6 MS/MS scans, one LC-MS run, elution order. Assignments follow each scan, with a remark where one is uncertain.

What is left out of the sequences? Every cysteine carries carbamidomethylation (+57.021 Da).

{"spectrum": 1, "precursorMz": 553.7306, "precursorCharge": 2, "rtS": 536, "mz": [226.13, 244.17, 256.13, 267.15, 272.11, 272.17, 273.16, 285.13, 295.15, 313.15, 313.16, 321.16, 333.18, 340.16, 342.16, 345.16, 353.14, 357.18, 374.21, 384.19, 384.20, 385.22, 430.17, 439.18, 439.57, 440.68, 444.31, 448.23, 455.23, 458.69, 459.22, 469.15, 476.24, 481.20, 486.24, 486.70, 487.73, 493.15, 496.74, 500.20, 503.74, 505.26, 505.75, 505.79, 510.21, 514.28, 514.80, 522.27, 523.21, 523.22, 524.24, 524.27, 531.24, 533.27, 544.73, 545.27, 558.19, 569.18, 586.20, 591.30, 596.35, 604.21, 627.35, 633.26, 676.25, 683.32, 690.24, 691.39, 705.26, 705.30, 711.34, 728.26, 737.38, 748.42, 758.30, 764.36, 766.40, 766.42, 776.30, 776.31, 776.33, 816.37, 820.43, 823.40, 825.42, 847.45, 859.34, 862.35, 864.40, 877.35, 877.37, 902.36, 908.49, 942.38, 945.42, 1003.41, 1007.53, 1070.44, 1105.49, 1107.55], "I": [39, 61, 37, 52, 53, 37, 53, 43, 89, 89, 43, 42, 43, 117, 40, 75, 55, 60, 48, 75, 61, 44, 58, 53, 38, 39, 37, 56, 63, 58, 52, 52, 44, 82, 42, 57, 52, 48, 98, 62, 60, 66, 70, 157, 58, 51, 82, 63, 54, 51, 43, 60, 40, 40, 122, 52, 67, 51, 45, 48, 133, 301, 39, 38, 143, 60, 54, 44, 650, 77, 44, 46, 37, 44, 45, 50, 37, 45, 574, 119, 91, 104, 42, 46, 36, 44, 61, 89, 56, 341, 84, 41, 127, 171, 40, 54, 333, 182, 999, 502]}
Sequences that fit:
#1 AGTTATY[+79.9663]EGR, probability 0.90
Theoretical neutral mass: 1105.4441 Da
Precursor error: +2.3 ppm
Order not shown by the fragments: A1-T3, Y7-R10
Peak assignments:
mz,ion
604.21,y4
705.26,y5
353.14,y5++
776.30,y6
877.35,y7
439.18,y7++
586.20,y4-H2O
758.30,y6-H2O
859.34,y7-H2O
430.17,y7-H2O++
313.15,b4-H2O
384.19,b5-H2O
728.26,b7-H2O
544.73,precursor-H2O++

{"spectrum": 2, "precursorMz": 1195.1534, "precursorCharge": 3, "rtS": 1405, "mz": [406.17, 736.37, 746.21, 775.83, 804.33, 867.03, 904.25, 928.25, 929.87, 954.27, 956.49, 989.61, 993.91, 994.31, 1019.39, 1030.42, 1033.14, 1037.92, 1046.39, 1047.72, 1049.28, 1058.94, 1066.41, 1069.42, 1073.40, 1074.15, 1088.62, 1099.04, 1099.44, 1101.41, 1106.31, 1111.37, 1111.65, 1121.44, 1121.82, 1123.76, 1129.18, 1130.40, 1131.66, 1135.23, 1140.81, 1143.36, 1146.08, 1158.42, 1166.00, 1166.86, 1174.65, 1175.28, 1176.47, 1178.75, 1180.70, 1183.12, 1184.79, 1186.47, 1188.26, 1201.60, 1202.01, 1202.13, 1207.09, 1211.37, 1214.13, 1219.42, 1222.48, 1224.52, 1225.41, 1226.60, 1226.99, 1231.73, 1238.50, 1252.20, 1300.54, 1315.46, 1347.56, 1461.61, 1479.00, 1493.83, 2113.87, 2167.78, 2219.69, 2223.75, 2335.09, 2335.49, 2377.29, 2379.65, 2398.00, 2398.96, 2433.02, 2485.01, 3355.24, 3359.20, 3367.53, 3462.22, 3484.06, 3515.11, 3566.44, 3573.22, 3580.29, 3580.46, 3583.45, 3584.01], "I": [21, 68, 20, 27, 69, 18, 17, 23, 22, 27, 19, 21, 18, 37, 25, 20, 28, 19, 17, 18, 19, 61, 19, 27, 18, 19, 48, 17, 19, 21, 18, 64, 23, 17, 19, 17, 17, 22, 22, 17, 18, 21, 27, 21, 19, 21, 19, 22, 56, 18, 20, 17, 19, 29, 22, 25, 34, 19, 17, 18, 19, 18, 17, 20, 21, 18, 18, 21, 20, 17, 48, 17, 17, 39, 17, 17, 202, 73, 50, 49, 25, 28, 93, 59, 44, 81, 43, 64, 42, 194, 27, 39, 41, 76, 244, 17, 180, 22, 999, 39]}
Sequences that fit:
#1 QGGYSQSNYNSPGSGQNYSGPPSSYQSS[+79.9663]QGGYGR, probability 0.20
#2 QGGYSQSNYNSPGSGQNYSGPPSSYQS[+79.9663]SQGGYGR, probability 0.20
#3 QGGYSQSNYNSPGSGQNYSGPPSSYQSSQGGY[+79.9663]GR, probability 0.10
#4 QGGYSQSNYNSPGSGQNYSGPPSSY[+79.9663]QSSQGGYGR, probability 0.05
#5 another sequence or form, probability 0.45
These differ only in where the modification sits.
Peak assignments for the first candidate:
mz,ion
1019.39,y9
775.83,y14++
804.33,y15++
2398.00,y23
2485.01,y24
406.17,b4
1099.44,b10
1186.47,b11
2113.87,b21-NH3
3583.45,precursor

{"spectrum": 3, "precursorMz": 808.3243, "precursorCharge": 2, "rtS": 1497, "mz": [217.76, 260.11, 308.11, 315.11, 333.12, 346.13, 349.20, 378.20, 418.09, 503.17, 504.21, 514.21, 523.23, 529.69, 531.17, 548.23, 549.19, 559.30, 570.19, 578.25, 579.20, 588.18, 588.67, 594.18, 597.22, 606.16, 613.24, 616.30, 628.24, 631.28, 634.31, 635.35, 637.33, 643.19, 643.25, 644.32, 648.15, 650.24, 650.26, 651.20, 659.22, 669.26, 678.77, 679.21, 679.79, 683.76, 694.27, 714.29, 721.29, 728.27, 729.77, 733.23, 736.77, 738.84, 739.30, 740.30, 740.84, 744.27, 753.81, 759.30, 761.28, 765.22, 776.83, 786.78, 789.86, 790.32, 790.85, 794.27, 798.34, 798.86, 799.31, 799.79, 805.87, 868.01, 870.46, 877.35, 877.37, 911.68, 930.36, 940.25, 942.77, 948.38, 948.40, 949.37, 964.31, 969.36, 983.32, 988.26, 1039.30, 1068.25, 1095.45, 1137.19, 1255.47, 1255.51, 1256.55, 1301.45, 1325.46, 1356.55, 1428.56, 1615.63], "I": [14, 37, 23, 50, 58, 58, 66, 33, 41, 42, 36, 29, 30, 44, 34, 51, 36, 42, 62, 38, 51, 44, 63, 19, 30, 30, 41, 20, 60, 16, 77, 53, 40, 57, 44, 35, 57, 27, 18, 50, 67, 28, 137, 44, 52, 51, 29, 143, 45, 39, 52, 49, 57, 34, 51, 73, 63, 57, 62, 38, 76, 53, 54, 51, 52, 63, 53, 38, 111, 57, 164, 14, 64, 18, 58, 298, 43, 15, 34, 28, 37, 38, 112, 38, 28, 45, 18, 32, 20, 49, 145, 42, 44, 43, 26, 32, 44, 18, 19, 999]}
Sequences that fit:
#1 GMATCFAY[+79.9663]GQTGSGK, probability 0.99
Theoretical neutral mass: 1614.6208 Da
Precursor error: +8.2 ppm
Order not shown by the fragments: G1-M2, G9-G12, S13-K15
Peak assignments:
mz,ion
634.31,y7
877.35,y8
948.38,y9
1095.45,y10
548.23,y10++
1255.47,y11
628.24,y11++
1356.55,y12
678.77,y12++
714.29,y13++
260.11,b3
739.30,b7
1325.46,b12
616.30,y7-H2O
930.36,y9-H2O
503.17,b5-H2O
650.24,b6-H2O
721.29,b7-H2O
964.31,b8-H2O
799.31,precursor-H2O++
799.79,precursor-NH3++
1615.63,precursor
315.11,int ATC-H2O
333.12,int ATC

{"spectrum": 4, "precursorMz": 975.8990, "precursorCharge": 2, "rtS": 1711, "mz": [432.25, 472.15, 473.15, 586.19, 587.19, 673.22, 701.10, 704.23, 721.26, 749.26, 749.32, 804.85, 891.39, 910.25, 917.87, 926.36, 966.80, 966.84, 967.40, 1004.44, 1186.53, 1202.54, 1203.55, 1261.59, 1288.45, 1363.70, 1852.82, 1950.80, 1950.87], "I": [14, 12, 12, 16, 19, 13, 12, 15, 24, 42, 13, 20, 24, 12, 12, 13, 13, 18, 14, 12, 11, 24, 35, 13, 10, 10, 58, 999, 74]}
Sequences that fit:
#1 VY[+79.9663]ENYPTY[+79.9663]DLTERK, probability 0.80
#2 VY[+79.9663]ENYPTYDLT[+79.9663]ERK, probability 0.10
These differ only in where the modification sits.
Peak assignments for the first candidate:
mz,ion
432.25,y3
1004.44,y7
1202.54,y9
804.85,y12++
926.36,y13++
472.15,b3
586.19,b4
749.26,b5
917.87,y13-NH3++
967.40,precursor-NH3++
1950.80,precursor

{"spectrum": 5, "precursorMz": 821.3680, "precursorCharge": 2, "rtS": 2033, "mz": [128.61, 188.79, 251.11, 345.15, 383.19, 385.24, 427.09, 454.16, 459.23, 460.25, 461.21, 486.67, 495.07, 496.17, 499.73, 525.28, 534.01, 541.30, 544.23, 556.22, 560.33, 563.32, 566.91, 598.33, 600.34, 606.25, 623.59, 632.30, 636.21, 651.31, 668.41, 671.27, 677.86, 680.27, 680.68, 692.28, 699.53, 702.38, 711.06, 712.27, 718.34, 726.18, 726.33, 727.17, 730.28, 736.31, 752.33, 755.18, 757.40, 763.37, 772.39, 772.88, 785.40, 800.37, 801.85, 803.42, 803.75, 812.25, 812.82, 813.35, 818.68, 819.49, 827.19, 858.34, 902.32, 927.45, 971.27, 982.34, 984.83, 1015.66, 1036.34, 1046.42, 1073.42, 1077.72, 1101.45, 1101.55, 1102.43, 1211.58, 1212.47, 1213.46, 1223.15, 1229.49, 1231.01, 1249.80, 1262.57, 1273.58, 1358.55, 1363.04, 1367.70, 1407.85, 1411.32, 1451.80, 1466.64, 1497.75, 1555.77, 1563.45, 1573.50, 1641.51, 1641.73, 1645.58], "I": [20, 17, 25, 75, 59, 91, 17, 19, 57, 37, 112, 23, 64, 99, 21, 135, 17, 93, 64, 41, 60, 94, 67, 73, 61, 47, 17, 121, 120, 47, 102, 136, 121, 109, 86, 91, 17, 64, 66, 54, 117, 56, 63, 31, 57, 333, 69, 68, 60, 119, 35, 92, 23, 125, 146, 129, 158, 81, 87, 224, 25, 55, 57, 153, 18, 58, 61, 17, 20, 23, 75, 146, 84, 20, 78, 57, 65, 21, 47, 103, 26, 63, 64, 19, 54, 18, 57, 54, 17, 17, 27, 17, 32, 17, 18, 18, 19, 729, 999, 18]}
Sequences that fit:
#1 GILEQGWQADS[+79.9663]TTR, probability 0.50
#2 GILEQGWQADST[+79.9663]TR, probability 0.25
#3 GILEQGWQADSTT[+79.9663]R, probability 0.20
These differ only in where the modification sits.
Peak assignments for the first candidate:
mz,ion
730.28,y6
858.34,y7
1101.45,y9
1229.49,y10
1358.55,y11
736.31,y12++
541.30,b5
598.33,b6
632.30,y6-H3PO4
712.27,y6-H2O
1212.47,y10-NH3
606.25,y10-H2O++
671.27,y11-NH3++
772.39,precursor-H3PO4++
1641.73,precursor

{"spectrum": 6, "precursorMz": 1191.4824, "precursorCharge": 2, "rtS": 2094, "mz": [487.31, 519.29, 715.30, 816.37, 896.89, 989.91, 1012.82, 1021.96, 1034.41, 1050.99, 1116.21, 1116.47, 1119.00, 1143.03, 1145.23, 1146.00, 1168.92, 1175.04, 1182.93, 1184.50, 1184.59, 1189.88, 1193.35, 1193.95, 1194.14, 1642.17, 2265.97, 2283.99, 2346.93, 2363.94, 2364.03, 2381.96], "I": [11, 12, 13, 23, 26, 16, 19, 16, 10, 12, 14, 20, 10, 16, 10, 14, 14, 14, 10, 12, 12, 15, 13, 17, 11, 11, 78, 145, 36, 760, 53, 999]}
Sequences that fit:
#1 QDKPMDTS[+79.9663]VLS[+79.9663]EEGGEPFQK, probability 0.50
#2 QDKPMDT[+79.9663]SVLS[+79.9663]EEGGEPFQK, probability 0.05
#3 another sequence or form, probability 0.45
These differ only in where the modification sits.
Peak assignments for the first candidate:
mz,ion
519.29,y4
715.30,b6
816.37,b7
2381.96,precursor

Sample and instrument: Sample organism: Homo sapiens. Recorded for this sample: strain: HEK293T; material: cell lysate; extract: TiO2 phosphopeptide enrichment. The digesting enzyme was trypsin.